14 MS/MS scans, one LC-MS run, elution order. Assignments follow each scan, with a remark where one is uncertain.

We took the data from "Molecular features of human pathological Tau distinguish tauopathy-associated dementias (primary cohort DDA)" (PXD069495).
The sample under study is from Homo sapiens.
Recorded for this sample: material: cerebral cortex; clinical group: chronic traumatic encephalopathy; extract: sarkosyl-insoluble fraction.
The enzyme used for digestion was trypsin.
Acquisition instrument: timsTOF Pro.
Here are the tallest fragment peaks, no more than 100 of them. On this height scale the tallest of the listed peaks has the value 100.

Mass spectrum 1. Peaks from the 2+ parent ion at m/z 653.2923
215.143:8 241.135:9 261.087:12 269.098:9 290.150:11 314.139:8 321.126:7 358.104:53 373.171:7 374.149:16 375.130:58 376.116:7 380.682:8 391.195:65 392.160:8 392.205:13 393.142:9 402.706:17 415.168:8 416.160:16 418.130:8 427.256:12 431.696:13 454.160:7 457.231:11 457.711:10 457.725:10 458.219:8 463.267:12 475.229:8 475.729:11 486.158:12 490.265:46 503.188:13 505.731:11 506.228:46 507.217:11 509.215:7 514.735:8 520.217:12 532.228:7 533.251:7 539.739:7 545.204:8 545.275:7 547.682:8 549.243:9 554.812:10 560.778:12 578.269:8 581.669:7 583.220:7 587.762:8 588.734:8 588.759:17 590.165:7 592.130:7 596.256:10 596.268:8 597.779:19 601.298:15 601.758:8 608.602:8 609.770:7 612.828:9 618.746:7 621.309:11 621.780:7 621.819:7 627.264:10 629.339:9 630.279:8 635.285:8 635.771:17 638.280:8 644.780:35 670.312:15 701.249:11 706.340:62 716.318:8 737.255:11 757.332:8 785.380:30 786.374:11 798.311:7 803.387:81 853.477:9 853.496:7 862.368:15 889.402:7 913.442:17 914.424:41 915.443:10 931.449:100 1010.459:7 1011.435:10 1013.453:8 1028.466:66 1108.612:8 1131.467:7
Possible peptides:
1. NYN[-17.0265]QPSEVTDR: 75%
Peak annotations: 261.087 b2-NH3, 290.150 y2, 358.104 b3-NH3, 375.130 b3, 391.195 y3, 457.231 y8-H2O(2+), 457.711 y8-NH3(2+), 486.158 b4-NH3, 490.265 y4, 503.188 b4, 505.731 y9-H2O(2+), 506.228 y9-NH3(2+), 514.735 y9(2+), 583.220 b5-NH3, 587.762 y10-NH3(2+), 596.268 y10(2+), 601.298 y5-H2O, 644.780 p-NH3(2+), 706.340 y6, 785.380 y7-H2O, 786.374 y7-NH3, 798.311 b7-H2O, 803.387 y7, 913.442 y8-H2O, 914.424 y8-NH3, 931.449 y8, 1010.459 y9-H2O, 1011.435 y9-NH3, 1028.466 y9, 1131.467 b10

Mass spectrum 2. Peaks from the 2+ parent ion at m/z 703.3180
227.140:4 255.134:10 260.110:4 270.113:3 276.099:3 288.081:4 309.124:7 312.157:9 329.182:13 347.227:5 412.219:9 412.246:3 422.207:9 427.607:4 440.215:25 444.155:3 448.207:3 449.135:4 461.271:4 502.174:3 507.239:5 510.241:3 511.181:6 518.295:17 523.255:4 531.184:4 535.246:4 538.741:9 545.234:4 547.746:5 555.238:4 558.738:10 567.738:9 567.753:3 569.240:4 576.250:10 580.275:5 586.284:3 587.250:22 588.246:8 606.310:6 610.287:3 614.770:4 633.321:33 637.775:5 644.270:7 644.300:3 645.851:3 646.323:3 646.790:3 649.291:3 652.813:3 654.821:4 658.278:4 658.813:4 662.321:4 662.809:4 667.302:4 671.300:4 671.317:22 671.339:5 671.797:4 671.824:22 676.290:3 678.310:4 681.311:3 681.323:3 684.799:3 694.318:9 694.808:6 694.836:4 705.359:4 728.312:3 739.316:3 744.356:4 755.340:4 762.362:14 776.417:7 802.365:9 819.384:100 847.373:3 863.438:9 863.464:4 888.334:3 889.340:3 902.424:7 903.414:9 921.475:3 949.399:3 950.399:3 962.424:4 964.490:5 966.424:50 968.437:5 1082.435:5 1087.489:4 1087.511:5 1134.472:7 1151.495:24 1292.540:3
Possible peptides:
1. [+27.9949]-LEGQMGEDGNSIK: 75%
Peak annotations: 347.227 y3, 461.271 y4, 518.295 y5, 569.240 b5-H2O, 587.250 b5, 633.321 y6, 644.270 b6, 694.318 p-H2O(2+), 694.808 p-NH3(2+), 744.356 y7-H2O, 762.362 y7, 802.365 y8-NH3, 819.384 y8, 888.334 b8, 889.340 b8 isotope

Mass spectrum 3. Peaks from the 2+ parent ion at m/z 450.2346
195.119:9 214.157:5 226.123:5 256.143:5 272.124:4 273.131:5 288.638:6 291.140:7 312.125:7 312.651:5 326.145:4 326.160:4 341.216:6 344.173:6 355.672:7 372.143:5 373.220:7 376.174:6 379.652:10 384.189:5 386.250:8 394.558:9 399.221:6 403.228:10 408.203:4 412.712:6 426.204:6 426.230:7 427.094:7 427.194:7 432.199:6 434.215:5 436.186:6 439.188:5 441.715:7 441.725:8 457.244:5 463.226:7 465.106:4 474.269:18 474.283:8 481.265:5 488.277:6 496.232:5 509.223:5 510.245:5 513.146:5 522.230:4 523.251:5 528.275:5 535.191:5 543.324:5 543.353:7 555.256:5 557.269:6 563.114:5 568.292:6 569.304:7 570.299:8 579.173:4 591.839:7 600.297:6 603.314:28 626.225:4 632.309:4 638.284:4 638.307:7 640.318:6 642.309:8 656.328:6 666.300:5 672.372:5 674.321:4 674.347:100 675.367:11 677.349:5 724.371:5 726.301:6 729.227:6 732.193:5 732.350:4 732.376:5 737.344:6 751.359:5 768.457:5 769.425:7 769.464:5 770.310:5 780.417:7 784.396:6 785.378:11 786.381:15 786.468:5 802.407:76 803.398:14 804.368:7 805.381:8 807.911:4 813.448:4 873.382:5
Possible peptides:
1. PQAEALDR: 98%
Peak annotations: 226.123 b2, 272.124 int. AEA, 403.228 y3, 426.204 b4, 441.715 p-NH3(2+), 457.244 y4-NH3, 474.269 y4, 603.314 y5, 656.328 y6-H2O, 674.347 y6, 784.396 y7-H2O, 785.378 y7-NH3, 802.407 y7

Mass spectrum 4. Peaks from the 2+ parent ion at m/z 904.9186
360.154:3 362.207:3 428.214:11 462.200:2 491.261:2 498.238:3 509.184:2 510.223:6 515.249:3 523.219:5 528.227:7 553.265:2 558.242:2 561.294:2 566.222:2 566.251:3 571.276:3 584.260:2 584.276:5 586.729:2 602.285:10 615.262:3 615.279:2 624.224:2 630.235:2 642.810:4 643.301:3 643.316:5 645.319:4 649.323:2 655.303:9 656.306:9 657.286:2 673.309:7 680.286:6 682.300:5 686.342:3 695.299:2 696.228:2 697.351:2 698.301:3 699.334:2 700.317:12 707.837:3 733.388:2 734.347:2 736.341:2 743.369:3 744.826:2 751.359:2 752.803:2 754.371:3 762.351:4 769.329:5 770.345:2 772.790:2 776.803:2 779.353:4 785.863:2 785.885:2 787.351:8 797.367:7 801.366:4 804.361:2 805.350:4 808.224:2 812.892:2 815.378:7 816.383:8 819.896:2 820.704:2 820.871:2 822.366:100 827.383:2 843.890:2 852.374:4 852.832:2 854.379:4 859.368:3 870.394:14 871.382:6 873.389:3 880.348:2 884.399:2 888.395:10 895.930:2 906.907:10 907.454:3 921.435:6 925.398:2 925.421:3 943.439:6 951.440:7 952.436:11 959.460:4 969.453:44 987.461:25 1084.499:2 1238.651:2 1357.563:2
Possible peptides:
1. ATPATEESTVPTTQSSAM: 90%
Peak annotations: 428.214 int. PTTQ, 515.249 int. PTTQS, 523.219 y5, 528.227 int. PATEE, 553.265 b6-H2O, 571.276 b6, 615.262 int. PATEES, 682.300 b7-H2O, 700.317 b7, 769.329 b8-H2O, 787.351 b8, 804.361 y8-H2O, 805.350 y8-NH3, 822.366 y8, 870.394 b9-H2O, 888.395 b9, 921.435 y9, 969.453 b10-H2O, 987.461 b10, 1084.499 b11

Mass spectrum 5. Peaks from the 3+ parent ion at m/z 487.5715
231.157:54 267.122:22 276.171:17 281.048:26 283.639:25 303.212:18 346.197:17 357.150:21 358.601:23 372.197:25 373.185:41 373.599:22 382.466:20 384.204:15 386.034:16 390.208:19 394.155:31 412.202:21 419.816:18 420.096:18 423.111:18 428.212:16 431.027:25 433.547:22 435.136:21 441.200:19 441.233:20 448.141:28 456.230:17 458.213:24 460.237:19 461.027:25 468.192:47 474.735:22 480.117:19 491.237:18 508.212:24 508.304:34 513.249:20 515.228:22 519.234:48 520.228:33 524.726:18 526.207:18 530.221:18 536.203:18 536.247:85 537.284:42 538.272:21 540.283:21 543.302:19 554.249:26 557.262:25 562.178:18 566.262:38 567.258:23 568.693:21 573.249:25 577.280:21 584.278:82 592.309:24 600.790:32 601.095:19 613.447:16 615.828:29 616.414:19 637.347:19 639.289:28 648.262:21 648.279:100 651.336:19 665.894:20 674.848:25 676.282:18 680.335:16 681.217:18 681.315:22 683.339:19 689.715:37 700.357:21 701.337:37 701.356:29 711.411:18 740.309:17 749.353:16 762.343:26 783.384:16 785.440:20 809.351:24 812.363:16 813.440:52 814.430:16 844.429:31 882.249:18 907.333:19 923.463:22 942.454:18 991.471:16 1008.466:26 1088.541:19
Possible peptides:
1. KNFYFLEM[+15.9949]NT[-18.0106]R: 65%
2. KNFYFLE[-18.0106]M[+15.9949]NTR: 5%
Peak annotations (first sequence): 372.197 y3, 373.185 b3-NH3, 390.208 b3, 519.234 y4, 536.247 y8(2+), 584.278 y5-CH4SO, 600.790 y9-H2O(2+), 648.279 y5, 700.357 b5, 813.440 b6, 844.429 y7-CH4SO, 942.454 b7

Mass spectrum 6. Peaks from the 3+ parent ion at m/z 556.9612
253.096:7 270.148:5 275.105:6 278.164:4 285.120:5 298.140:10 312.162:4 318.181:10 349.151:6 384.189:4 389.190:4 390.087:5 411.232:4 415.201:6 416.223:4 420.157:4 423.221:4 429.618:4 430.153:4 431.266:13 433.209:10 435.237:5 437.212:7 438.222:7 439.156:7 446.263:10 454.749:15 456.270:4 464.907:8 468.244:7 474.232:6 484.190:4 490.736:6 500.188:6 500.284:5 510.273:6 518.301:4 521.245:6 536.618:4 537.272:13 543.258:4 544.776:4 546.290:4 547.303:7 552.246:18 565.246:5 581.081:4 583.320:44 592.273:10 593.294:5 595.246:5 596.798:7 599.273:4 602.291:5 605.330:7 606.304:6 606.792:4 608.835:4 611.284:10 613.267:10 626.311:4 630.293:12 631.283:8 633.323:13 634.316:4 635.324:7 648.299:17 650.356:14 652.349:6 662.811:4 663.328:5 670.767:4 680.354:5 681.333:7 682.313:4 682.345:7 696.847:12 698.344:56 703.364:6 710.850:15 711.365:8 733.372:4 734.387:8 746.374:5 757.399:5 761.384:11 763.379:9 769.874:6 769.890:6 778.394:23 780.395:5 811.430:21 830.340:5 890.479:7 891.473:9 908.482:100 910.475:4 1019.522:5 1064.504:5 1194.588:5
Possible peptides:
1. IYSLSS[-18.0106]QPIDHEGIK: 50%
2. IYSLS[-18.0106]SQPIDHEGIK: 30%
Peak annotations (first sequence): 285.120 int. SS[-18.0106]Q, 437.212 int. HEGI, 439.156 int. DHEG, 446.263 y4, 454.749 y8(2+), 464.907 y13(3+), 544.776 y10-NH3(2+), 546.290 b5-H2O, 583.320 y5, 592.273 int. PIDHE, 596.798 y11(2+), 605.330 a6, 633.323 b6, 681.333 y6-NH3, 696.847 y13(2+), 698.344 y6, 761.384 b7, 769.874 y14-NH3(2+), 778.394 y14(2+), 811.430 y7, 890.479 y8-H2O, 891.473 y8-NH3, 908.482 y8, 1019.522 y9-NH3

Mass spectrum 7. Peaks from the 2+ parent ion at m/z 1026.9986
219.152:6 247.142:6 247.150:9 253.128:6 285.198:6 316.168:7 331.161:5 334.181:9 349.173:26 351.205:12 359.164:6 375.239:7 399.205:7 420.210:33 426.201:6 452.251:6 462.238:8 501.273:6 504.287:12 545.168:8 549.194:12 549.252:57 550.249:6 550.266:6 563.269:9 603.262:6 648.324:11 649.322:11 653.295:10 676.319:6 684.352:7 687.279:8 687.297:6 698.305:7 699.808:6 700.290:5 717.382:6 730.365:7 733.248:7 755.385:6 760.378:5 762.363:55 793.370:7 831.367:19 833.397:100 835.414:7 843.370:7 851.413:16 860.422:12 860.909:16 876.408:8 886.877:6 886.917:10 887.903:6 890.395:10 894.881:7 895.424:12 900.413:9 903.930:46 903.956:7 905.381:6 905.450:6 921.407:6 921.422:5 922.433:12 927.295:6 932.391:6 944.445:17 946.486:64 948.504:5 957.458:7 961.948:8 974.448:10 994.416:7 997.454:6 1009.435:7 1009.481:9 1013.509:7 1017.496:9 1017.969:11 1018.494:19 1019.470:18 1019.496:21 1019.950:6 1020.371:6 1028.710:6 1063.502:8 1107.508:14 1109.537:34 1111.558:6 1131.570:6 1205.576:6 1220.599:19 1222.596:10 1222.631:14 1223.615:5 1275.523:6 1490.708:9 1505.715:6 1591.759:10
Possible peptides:
1. FVSQTN[-17.0265]GNLYIANVEASDK: 60%
2. FVSQTNGN[-17.0265]LYIANVEASDK: 15%
Peak annotations (first sequence): 219.152 a2, 247.142 b2, 316.168 b3-H2O, 331.161 y3-H2O, 334.181 b3, 349.173 y3, 420.210 y4, 462.238 b4, 549.252 y5, 648.324 y6, 700.290 b7-NH3, 762.363 y7, 831.367 b8, 833.397 y8, 851.413 y16-H2O(2+), 860.422 y16(2+), 895.424 y17-NH3(2+), 903.930 y17(2+), 944.445 b9, 946.486 y9, 1018.494 p-NH3(2+), 1107.508 b10, 1109.537 y10, 1220.599 b11, 1222.631 y11, 1490.708 y14, 1591.759 y15

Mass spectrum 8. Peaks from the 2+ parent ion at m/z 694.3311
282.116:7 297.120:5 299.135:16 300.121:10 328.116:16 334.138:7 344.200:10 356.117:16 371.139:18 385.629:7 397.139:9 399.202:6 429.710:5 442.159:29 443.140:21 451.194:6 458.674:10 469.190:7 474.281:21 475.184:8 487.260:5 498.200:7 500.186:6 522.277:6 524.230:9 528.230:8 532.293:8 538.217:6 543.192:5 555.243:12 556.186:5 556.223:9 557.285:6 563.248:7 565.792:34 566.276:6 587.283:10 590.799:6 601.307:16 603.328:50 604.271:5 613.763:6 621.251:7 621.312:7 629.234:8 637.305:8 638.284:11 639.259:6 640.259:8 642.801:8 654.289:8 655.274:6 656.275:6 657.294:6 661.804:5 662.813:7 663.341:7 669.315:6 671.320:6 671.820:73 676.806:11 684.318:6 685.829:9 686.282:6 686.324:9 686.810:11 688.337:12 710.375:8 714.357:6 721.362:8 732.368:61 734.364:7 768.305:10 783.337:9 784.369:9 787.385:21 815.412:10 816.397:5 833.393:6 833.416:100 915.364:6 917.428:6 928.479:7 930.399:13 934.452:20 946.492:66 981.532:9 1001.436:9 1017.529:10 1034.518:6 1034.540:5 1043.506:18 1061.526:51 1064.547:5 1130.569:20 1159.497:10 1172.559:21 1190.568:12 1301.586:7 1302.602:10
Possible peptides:
1. NT[-18.0106]EDLTEEWLR: 65%
2. NTE[-18.0106]DLTEEWLR: 15%
3. NTED[-18.0106]LTEEWLR: 10%
Peak annotations (first sequence): 299.135 a3, 328.116 int. T[-18.0106]ED, 442.159 b4, 474.281 y3, 538.217 b5-NH3, 555.243 b5, 587.283 y9-NH3(2+), 603.328 y4, 637.305 y10(2+), 638.284 b6-H2O, 639.259 b6-NH3, 714.357 y5-H2O, 732.368 y5, 768.305 b7-NH3, 815.412 y6-H2O, 816.397 y6-NH3, 833.416 y6, 928.479 y7-H2O, 946.492 y7, 1043.506 y8-H2O, 1061.526 y8, 1172.559 y9-H2O, 1190.568 y9

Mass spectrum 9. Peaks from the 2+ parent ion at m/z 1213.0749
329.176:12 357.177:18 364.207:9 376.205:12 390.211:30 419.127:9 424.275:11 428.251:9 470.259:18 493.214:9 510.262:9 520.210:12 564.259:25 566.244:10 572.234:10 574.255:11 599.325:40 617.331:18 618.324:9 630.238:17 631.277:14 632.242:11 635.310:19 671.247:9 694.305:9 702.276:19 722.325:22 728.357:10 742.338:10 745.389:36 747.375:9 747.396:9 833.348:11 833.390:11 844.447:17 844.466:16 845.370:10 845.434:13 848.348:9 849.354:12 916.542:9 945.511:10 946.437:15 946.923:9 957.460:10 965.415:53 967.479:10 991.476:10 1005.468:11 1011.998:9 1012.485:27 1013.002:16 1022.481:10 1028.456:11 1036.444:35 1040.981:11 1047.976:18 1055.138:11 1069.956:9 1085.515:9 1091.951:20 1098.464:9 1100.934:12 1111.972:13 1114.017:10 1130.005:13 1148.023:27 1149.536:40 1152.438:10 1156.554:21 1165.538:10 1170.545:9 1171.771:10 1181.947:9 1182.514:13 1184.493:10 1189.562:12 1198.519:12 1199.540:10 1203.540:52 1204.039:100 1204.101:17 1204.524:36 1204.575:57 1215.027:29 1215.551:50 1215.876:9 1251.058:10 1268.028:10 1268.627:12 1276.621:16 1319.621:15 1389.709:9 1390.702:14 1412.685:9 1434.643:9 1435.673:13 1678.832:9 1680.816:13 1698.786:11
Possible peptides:
1. VEQLFQVM[+15.9949]N[+0.9840]GILAQDSAC[+71.0371]SQR: 99%
Peak annotations: 329.176 a3, 357.177 b3, 390.211 y3, 470.259 b4, 564.259 y4, 599.325 b5-H2O, 617.331 b5, 722.325 y6, 728.357 b6-NH3, 745.389 b6, 844.447 b7, 965.415 y8, 991.476 b8, 1036.444 y9, 1149.536 y10, 1204.575 p-NH3(2+), 1276.621 b11, 1319.621 y12, 1389.709 b12, 1390.702 b12 isotope, 1434.643 y13

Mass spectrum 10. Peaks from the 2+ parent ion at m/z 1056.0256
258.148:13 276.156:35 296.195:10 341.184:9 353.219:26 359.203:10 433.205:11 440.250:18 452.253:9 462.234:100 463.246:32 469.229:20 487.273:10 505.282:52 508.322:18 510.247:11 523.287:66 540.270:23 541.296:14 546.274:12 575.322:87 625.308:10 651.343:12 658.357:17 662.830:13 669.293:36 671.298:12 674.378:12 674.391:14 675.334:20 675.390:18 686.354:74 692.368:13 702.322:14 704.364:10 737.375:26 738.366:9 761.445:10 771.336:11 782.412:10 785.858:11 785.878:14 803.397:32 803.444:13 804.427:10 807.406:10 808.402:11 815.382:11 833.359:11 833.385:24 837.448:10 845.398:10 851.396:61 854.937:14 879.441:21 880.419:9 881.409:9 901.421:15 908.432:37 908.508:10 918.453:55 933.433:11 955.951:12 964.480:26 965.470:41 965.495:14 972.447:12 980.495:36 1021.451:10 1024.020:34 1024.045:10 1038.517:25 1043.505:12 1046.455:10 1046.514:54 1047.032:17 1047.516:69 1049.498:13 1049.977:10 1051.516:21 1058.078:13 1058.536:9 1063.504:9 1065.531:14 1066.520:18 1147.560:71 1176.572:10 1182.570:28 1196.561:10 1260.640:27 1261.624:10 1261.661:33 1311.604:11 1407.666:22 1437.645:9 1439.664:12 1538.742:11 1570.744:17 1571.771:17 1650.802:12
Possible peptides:
1. [+27.9949]-AVIGSTYMLTQDEVLWEK: 35%
2. AVIGS[+27.9949]TYMLTQDEVLWEK: 10%
Peak annotations (first sequence): 258.148 y2-H2O, 276.156 y2, 462.234 y3, 575.322 y4, 674.391 y5, 803.444 y6, 833.385 b8-H2O, 851.396 b8, 901.421 y7-NH3, 918.453 y7, 964.480 b9, 1046.514 y8, 1047.032 p-H2O(2+), 1047.516 p-NH3(2+), 1065.531 b10, 1147.560 y9, 1176.572 b11-NH3, 1260.640 y10, 1437.645 b13

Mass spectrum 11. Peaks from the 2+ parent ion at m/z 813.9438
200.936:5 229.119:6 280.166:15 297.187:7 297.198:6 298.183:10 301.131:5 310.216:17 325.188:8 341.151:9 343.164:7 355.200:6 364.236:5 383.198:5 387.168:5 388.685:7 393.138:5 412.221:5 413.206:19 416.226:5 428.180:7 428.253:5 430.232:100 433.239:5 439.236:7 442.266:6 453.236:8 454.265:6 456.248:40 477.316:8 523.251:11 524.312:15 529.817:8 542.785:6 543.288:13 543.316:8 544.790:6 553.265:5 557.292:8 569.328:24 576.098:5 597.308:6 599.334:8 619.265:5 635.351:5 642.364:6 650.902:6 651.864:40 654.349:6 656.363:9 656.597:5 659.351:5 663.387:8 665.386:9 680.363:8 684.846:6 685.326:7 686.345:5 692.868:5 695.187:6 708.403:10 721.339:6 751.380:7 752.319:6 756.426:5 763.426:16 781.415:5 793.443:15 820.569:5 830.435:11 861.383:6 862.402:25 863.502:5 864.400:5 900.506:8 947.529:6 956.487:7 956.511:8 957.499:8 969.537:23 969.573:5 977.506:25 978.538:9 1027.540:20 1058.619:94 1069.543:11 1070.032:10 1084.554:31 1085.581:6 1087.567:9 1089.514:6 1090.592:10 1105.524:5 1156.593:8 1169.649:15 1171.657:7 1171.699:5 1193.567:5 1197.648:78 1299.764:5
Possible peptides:
1. HLIIGMQYAGLPSIN: 99%
Peak annotations: 229.119 y2-NH3, 355.200 int. GLPS, 364.236 b3, 412.221 y4-H2O, 413.206 y4-NH3, 430.232 y4, 477.316 b4, 542.785 b10(2+), 543.316 y5, 599.334 b11(2+), 654.349 y7-NH3, 665.386 b6, 793.443 b7, 956.511 b8, 1027.540 b9, 1084.554 b10, 1169.649 a11, 1197.648 b11

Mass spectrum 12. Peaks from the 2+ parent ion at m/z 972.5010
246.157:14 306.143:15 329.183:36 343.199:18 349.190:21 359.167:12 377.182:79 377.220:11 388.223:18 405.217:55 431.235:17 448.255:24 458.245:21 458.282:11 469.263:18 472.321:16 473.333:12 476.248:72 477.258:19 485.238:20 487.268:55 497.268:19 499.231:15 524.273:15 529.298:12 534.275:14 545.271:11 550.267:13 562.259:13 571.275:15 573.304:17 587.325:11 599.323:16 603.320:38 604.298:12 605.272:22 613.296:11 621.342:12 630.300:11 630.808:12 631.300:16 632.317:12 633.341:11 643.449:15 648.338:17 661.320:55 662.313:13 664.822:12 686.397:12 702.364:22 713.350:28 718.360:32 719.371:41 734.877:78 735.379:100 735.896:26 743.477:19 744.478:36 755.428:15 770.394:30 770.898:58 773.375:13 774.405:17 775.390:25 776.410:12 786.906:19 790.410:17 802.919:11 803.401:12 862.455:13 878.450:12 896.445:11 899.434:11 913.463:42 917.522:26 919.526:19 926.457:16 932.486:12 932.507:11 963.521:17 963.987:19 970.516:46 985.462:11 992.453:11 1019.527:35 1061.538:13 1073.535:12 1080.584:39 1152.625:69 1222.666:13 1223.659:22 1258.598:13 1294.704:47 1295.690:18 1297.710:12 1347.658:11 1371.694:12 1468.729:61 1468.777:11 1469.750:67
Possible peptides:
1. VSAFAPIC[+71.0371]NPVLC[+71.0371]PWGK: 99%
Peak annotations: 306.143 int. SAF, 377.182 int. SAFA, 377.220 a4, 405.217 b4, 448.255 a5, 458.245 b5-H2O, 476.248 b5, 477.258 y8-NH3(2+), 487.268 y4, 499.231 int. PIC[+71.0371]N, 534.275 y9-NH3(2+), 573.304 b6, 661.320 y5, 686.397 b7, 734.877 y12(2+), 735.379 y12(2+) isotope, 770.394 y13(2+), 774.405 y6, 963.987 p-NH3(2+), 970.516 y8, 1258.598 y10, 1371.694 y11, 1468.729 y12

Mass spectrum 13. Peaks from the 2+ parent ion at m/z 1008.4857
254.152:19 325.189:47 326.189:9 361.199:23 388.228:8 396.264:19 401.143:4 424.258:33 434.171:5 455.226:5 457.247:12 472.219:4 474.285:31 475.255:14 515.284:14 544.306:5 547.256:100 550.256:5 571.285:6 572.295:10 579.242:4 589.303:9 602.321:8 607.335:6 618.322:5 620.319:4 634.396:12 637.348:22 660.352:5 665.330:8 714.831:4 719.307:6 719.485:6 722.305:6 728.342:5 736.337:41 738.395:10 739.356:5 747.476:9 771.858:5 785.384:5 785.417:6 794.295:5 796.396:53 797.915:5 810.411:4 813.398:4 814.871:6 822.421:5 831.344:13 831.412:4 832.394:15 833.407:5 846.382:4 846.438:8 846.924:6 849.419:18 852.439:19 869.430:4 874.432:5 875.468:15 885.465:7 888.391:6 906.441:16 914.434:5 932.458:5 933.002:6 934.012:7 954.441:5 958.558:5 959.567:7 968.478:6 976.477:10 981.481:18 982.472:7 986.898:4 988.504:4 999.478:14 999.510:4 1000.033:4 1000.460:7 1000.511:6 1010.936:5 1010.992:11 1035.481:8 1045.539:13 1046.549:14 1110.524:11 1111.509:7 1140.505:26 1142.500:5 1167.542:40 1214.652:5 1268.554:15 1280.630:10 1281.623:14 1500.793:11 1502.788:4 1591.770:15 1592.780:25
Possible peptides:
1. [+27.9949]-VLYSNMLGEENTYLWR: 75%
2. VLYS[+27.9949]NMLGEENTYLWR: 5%
Peak annotations (first sequence): 361.199 y2, 474.285 y3, 547.256 y8-NH3(2+), 620.319 y4-NH3, 637.348 y4, 719.307 b6-NH3, 736.337 b6, 738.395 y5, 831.412 b7-H2O, 832.394 b7-NH3, 849.419 b7, 852.439 y6, 906.441 b8, 981.481 y7, 999.478 p-H2O(2+), 1035.481 b9, 1110.524 y8, 1167.542 y9, 1280.630 y10, 1281.623 y10 isotope

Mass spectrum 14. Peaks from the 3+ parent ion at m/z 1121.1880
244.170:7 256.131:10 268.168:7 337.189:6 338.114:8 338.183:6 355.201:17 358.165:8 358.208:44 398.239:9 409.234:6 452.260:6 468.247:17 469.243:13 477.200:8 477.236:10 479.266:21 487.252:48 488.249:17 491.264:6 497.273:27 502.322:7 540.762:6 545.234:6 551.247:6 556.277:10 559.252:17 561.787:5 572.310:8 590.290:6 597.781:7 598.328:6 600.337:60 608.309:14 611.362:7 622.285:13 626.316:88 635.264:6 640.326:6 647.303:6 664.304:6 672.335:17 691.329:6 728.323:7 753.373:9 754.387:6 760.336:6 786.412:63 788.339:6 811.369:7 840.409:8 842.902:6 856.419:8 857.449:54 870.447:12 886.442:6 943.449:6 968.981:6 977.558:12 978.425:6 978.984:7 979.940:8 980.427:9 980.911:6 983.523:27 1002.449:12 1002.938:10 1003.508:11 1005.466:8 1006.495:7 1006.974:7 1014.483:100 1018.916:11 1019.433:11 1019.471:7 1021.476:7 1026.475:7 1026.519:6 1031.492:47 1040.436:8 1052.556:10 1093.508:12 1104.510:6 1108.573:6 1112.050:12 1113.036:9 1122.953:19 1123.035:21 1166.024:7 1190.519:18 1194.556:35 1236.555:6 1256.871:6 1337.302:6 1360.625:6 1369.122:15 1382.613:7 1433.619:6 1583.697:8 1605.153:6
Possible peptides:
1. SAPVAAEPFLSGTSSNYVEEMYC[+71.0371]AWLENPK: 99%
Peak annotations: 244.170 y2, 256.131 b3, 268.168 int. APV, 337.189 b4-H2O, 355.201 b4, 358.208 y3, 468.247 int. PVAAE, 469.243 y4-H2O, 479.266 b6-H2O, 487.252 y4, 497.273 b6, 597.781 y9(2+), 600.337 y5, 608.309 b7-H2O, 626.316 b7, 786.412 y6, 840.409 y7-NH3, 857.449 y7, 870.447 b9, 980.427 y15(2+), 983.523 b10, 1014.483 y8-NH3, 1031.492 y8, 1052.556 b11-H2O, 1194.556 y9, 1583.697 y12